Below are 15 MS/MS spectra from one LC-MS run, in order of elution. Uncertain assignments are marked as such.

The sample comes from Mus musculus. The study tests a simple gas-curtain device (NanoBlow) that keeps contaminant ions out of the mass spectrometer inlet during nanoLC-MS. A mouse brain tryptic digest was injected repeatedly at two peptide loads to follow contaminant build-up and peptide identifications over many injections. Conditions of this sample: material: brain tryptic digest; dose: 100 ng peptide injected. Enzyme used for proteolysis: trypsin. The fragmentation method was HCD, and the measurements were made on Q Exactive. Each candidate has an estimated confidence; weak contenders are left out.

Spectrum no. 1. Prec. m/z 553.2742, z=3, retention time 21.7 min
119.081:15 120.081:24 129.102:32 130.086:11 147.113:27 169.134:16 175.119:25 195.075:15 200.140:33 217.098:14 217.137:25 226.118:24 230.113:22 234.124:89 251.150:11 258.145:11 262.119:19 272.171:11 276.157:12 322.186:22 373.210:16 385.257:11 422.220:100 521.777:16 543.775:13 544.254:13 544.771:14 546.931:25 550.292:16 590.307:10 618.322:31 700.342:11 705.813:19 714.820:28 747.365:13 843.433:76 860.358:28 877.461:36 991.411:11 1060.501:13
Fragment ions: 129.102 y(1)-H2O, 130.086 y(1)-NH3, 147.113 y(1), 230.113 a(2), 258.145 y(2)-H2O, 276.157 y(2), 521.777 y(9)++, 546.931 precursor-H2O+++, 550.292 y(10)++, 700.342 y(13)++
Proposed peptides:
1. QEDGQGPRPSSIEEK selected as M+1, good, 85%
Monoisotopic mass: 1655.7751 Da
Explained intensity: 19%
From protein: Caskin-1 (Caskin1, Q6P9K8)
Observed mass: 1656.801 Da (M+1 peak)

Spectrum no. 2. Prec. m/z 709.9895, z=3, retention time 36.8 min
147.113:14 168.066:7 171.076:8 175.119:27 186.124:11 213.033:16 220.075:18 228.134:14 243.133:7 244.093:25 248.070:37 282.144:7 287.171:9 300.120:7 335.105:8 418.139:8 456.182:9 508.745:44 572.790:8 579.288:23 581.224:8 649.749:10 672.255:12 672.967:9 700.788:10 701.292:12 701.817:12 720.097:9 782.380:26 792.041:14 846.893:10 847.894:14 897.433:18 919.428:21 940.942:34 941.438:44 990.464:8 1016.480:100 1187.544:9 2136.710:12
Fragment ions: 175.119 y(1), 186.124 int(GK), 220.075 a(2), 244.093 int(QD), 248.070 b(2), 287.171 int(TGK), 300.120 int(DSP), 335.105 b(3), 418.139 b(4)-H2O, 508.745 y(9)++, 572.790 y(10)++, 579.288 y(5), 782.380 y(14)++, 897.433 y(16)++, 919.428 y(8), 940.942 y(17)++, 941.438 y(17)++ isotope, 1016.480 y(9)
Proposed peptides:
1. SC[Carbamidomethyl]STEFNTGKPPQDSPYGR, firm, 99%
Monoisotopic mass: 2126.9327 Da
Explained intensity: 67%
From protein: Phytanoyl-CoA hydroxylase-interacting protein-like (Phyhipl, Q8BGT8)
Observed mass: 2126.947 Da
Peptide ends: one end was not made by the enzyme

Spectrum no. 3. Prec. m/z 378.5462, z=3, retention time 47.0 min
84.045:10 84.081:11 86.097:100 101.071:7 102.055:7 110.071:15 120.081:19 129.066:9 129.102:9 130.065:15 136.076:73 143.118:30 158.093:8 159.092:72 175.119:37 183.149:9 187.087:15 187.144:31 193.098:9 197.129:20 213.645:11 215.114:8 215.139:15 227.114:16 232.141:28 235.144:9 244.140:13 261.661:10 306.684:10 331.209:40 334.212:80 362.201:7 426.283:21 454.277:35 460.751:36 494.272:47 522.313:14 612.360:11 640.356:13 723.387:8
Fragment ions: 86.097 imm. L/I, 136.076 imm. Y, 158.093 y(1)-NH3, 159.092 imm. W, 175.119 y(1), 215.114 y(2)-NH3, 227.114 b(2)-NH3, 232.141 y(2), 244.140 b(2), 331.209 y(3), 426.283 a(4), 454.277 b(4), 494.272 y(4), 612.360 a(5), 640.356 b(5)
Proposed peptides:
1. SRPIWYVGR, firm, 99%
Monoisotopic mass: 1132.6142 Da
Explained intensity: 56%
From protein: 2-oxoglutarate dehydrogenase-like, mitochondrial (Ogdhl, E9Q7L0)
Observed mass: 1132.617 Da
Peptide ends: one end was not made by the enzyme

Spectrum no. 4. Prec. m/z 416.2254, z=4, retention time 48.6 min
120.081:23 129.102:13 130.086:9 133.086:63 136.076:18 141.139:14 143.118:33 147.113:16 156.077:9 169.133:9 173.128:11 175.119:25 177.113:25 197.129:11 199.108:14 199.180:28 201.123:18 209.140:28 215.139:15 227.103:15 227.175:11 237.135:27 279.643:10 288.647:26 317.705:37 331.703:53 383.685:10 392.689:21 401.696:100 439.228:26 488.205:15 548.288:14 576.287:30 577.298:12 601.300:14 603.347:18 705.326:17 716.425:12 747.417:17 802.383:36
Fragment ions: 136.076 imm. Y, 175.119 y(1), 197.129 int(TL-H2O), 199.108 int(PE-CO), 209.140 a(2), 215.139 int(TL), 227.103 int(PE), 237.135 b(2), 279.643 y(4)-H2O++, 288.647 y(4)++, 392.689 y(6)-H2O++, 401.696 y(6)++, 439.228 y(3), 576.287 y(4), 705.326 y(5), 747.417 b(8), 802.383 y(6)
Proposed peptides:
1. HVLS[Dehydrated]GTLGIPEHTYR, tentative, 50%
2. HVLSGT[Dehydrated]LGIPEHTYR, speculative, 30%
From protein: Thy-1 membrane glycoprotein (Thy1, P01831)
Observed mass: 1660.872 Da

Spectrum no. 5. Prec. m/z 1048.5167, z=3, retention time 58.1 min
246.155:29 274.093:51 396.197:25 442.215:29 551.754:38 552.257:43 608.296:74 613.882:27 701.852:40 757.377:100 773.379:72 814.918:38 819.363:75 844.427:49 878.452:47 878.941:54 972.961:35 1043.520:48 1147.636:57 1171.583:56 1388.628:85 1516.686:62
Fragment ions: 246.155 y(2), 551.754 b(9)++, 552.257 b(9)++ isotope, 608.296 b(10)++, 757.377 b(13)++, 844.427 y(8), 1043.520 y(10), 1171.583 y(12), 1388.628 y(14), 1516.686 y(15)
Proposed peptides:
1. RHHQEEVGELLGQIQGC[Carbamidomethyl]GAAQAQAQAEAR selected as M+1, fair, 80%
2. RHHQEEVGELLGQIQ[Deamidated]GC[Carbamidomethyl]GAAQAQAQAEAR, speculative, 5%
From protein: Neurofilament heavy polypeptide (Nefh, P19246)
Observed mass: 3142.528 Da (M+1 peak)

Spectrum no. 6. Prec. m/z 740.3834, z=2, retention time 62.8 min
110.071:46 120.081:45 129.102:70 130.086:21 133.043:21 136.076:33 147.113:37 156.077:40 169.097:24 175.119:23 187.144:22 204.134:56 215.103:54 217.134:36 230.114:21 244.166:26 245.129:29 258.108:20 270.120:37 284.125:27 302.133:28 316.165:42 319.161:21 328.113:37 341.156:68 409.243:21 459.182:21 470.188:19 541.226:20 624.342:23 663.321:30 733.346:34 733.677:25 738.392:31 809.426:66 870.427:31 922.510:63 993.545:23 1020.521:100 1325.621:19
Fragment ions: 110.071 imm. H, 156.077 y(1), 215.103 b(2), 270.120 y(3), 284.125 b(3)-H2O, 302.133 b(3), 341.156 y(4), 470.188 b(5)-NH3, 541.226 b(6)-NH3, 624.342 y(7), 738.392 y(8), 809.426 y(9), 922.510 y(10), 993.545 y(11)
Proposed peptides:
1. VDSANALANGLIAGGH, firm, 99%
Monoisotopic mass: 1478.7478 Da
Explained intensity: 39%
From protein: Spectrin beta chain (Sptbn2, Q68FG2)
Observed mass: 1478.752 Da
Peptide ends: one end was not made by the enzyme

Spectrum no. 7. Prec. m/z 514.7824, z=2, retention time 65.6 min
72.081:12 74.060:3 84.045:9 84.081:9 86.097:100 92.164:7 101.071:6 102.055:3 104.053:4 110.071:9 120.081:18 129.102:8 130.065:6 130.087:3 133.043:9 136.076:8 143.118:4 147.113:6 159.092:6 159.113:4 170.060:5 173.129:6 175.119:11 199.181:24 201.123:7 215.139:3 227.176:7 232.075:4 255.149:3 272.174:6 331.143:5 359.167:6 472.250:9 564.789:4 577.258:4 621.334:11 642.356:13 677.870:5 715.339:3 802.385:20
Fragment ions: 86.097 imm. L/I, 133.043 imm. C(cam), 173.129 int(LS-CO), 175.119 y(1), 199.181 a(2), 201.123 int(LS), 227.176 b(2), 331.143 int(LC[Carbamidomethyl]G), 359.167 y(3), 472.250 y(4), 642.356 y(6), 802.385 y(7)
Proposed peptides:
1. LLC[Carbamidomethyl]GLLSD[Dehydrated]R, fair, 70%
2. LLC[Carbamidomethyl]GLLS[Dehydrated]DR, speculative, 20%
From protein: Macrophage migration inhibitory factor (Mif, P34884)
Observed mass: 1027.550 Da

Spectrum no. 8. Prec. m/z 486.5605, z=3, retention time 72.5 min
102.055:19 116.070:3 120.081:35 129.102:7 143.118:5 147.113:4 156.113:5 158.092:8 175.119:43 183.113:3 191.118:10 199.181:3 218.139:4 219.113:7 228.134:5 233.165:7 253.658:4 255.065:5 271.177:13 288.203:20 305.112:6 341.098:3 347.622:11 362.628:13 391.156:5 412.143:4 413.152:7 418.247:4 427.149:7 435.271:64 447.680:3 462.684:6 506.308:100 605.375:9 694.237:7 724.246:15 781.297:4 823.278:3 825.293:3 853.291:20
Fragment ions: 102.055 imm. E, 120.081 imm. F, 158.092 y(1)-NH3, 175.119 y(1), 191.118 int(AF-CO), 218.139 y(3)++, 219.113 int(AF), 228.134 b(2), 253.658 y(4)++, 271.177 y(2)-NH3, 288.203 y(2), 418.247 y(3)-NH3, 435.271 y(3), 506.308 y(4), 605.375 y(5), 724.246 b(6), 825.293 a(7), 853.291 b(7)
Proposed peptides:
1. VQSLQDEVAFLR + an iron(III) ion in place of three protons (+52.911 Da) (site open), good, 90%
From protein: Neurofilament medium polypeptide (Nefm, P08553)
Observed mass: 1456.660 Da

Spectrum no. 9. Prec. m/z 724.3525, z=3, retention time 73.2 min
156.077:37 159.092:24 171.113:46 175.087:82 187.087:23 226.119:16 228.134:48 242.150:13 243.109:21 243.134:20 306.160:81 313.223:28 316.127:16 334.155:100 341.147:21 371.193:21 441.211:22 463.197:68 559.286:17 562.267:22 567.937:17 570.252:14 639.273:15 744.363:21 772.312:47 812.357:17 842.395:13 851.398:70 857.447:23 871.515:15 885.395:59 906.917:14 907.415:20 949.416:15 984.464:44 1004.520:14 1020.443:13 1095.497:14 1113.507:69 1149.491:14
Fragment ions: 156.077 y(1), 171.113 b(2), 228.134 b(3), 242.150 int(AGL), 243.109 y(2), 341.147 int(PQD), 371.193 int(AGLE), 812.357 y(7), 842.395 y(15)-H2O++, 851.398 y(15)++, 906.917 y(16)-H2O++, 907.415 y(16)-H2O++ isotope, 949.416 y(8), 1149.491 y(10)
Proposed peptides:
1. VAGLEPQDLVEAHGTFYTSH, good, 90%
Monoisotopic mass: 2170.0331 Da
Explained intensity: 29%
From protein: NAD-dependent protein deacetylase sirtuin-2 (Sirt2, Q8VDQ8)
Observed mass: 2170.036 Da
Peptide ends: one end was not made by the enzyme

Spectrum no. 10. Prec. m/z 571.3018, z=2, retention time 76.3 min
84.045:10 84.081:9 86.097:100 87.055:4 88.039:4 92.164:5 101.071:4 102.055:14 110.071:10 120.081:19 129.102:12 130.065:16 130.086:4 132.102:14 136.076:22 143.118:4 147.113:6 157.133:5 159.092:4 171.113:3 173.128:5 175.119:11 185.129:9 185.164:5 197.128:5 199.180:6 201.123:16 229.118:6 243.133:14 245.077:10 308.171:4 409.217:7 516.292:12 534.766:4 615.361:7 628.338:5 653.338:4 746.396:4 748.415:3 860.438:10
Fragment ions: 84.045 imm. E-H2O, 86.097 imm. L/I, 88.039 imm. D, 102.055 imm. E, 110.071 imm. H, 120.081 imm. F, 132.102 y(1), 143.118 a(2), 171.113 b(2), 201.123 int(LD-CO), 229.118 int(LD), 243.133 y(2)-H2O, 245.077 int(DE), 308.171 b(3), 409.217 b(4), 653.338 b(6), 748.415 b(7)-H2O
Proposed peptides:
1. LGHTPFLDEL, firm, 99%
Monoisotopic mass: 1140.5815 Da
Explained intensity: 59%
From protein: Cytochrome b-c1 complex subunit 2, mitochondrial (Uqcrc2, Q9DB77)
Observed mass: 1140.589 Da
Peptide ends: one end was not made by the enzyme

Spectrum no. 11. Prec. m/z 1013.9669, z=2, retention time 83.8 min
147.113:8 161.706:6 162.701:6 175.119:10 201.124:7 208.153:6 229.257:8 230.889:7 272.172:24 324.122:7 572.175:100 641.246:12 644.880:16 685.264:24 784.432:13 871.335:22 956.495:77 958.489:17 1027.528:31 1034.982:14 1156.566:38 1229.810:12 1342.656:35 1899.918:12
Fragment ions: 175.119 y(1), 201.124 int(IS), 272.172 y(2), 572.175 b(5), 685.264 b(6), 871.335 b(7), 956.495 y(8), 1027.528 y(9), 1156.566 y(10), 1342.656 y(11)
Proposed peptides:
1. C[Carbamidomethyl]QEN[Ammonia-loss]GLWEAPQISC[Carbamidomethyl]VPR, speculative, 25%
2. C[Carbamidomethyl]Q[Ammonia-loss]ENGLWEAPQISC[Carbamidomethyl]VPR, speculative, 15%
Observed mass: 2025.919 Da

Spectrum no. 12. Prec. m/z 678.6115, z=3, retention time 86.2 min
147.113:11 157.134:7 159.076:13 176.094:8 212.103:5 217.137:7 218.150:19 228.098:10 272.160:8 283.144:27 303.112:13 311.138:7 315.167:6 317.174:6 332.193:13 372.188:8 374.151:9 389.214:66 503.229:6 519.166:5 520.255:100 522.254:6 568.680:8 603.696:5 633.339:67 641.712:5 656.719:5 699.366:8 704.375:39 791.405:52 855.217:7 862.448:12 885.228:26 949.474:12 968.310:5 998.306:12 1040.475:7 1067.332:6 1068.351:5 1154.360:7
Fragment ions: 147.113 y(1), 159.076 int(SA), 218.150 y(2), 272.160 int(SAI), 283.144 a(2), 303.112 int(MGN), 311.138 b(2), 315.167 y(3)-NH3, 317.174 y(6)++, 332.193 y(3), 372.188 y(4)-NH3, 374.151 int(MGNA), 389.214 y(4), 503.229 y(5)-NH3, 520.255 y(5), 633.339 y(6), 704.375 y(7), 791.405 y(8), 862.448 y(9), 885.228 b(7), 949.474 y(10), 998.306 b(8), 1067.332 b(9)-H2O, 1154.360 b(10)-H2O
Proposed peptides:
1. YFDSFGDLSSASAIMGNAK with an iron(III) ion in place of three protons (+52.911 Da) (unlocalised), good, 90%
Observed mass: 2032.813 Da

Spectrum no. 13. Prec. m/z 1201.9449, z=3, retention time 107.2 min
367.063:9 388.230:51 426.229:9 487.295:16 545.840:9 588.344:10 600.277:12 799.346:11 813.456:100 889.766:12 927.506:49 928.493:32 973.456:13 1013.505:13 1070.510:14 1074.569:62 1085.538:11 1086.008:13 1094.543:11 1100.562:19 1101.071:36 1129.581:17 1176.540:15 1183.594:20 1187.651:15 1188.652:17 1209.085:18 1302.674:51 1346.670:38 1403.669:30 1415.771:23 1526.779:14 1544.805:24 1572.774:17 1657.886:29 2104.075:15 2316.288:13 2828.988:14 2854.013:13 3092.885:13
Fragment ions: 388.230 y(4), 426.229 b(4)-NH3, 487.295 y(5), 588.344 y(6), 813.456 y(8), 927.506 y(9), 1074.569 y(10), 1086.008 b(20)-H2O++, 1094.543 b(10)-H2O, 1101.071 y(20)++, 1129.581 y(21)++, 1183.594 b(11), 1187.651 y(11), 1188.652 y(11) isotope, 1209.085 b(22)++, 1302.674 y(12), 1346.670 b(12), 1403.669 b(13), 1415.771 y(13), 1526.779 y(14)-H2O, 1544.805 y(14), 1572.774 y(29)-NH3++, 1657.886 y(15), 2104.075 y(19)
Proposed peptides:
1. LNSKPQDLTDAYGPPSN[Deamidated]FLEIDIFNPQTVGVGR, fair, 80%
Observed mass: 3602.813 Da

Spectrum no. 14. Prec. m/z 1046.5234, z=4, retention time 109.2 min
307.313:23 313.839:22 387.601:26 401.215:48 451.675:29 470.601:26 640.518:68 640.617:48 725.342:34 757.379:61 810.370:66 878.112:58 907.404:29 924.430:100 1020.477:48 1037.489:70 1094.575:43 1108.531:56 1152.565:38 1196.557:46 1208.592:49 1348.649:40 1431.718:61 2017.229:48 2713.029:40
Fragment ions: 757.379 b(14)++, 810.370 y(7), 878.112 b(24)+++, 907.404 y(8)-NH3, 924.430 y(8), 1020.477 y(9)-NH3, 1037.489 y(9), 1108.531 y(10), 1152.565 b(21)++, 1348.649 b(13)-H2O
Proposed peptides:
1. AALPSHVVTM[Oxidation]LDN[Deamidated]FPTNLHPMSQLSAAITALNSESNFAR, speculative, 30%
2. AALPSHVVTM[Oxidation]LDNFPTN[Deamidated]LHPMSQLSAAITALNSESNFAR, speculative, 10%
Observed mass: 4182.064 Da

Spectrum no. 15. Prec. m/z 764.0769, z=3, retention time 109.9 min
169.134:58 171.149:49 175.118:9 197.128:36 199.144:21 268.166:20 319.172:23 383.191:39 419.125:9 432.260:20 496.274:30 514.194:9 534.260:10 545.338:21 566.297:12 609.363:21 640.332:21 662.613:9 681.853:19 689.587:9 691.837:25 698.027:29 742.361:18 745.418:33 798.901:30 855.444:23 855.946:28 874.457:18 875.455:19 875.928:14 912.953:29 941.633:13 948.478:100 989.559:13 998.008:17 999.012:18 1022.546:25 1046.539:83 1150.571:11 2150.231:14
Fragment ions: 169.134 int(VP-CO), 171.149 a(2), 175.118 y(1), 197.128 int(VP), 199.144 b(2), 268.166 int(PVA), 319.172 y(3), 383.191 int(PVAD), 432.260 y(4), 496.274 int(PVADI), 545.338 y(5), 609.363 int(PVADII), 691.837 y(12)++, 698.027 y(19)+++, 742.361 y(13)++, 745.418 y(7), 798.901 y(14)++, 855.444 y(15)++, 855.946 y(15)++ isotope, 912.953 y(16)++, 948.478 y(17)++, 998.008 y(18)++, 1046.539 y(19)++
Proposed peptides:
1. VVPVADIITPNQFEAELLSGR, carrying a sodium ion in place of a proton (+21.982 Da) at an undetermined site, good, 90%
From protein: Pyridoxal kinase (Pdxk, Q8K183)
Observed mass: 2289.209 Da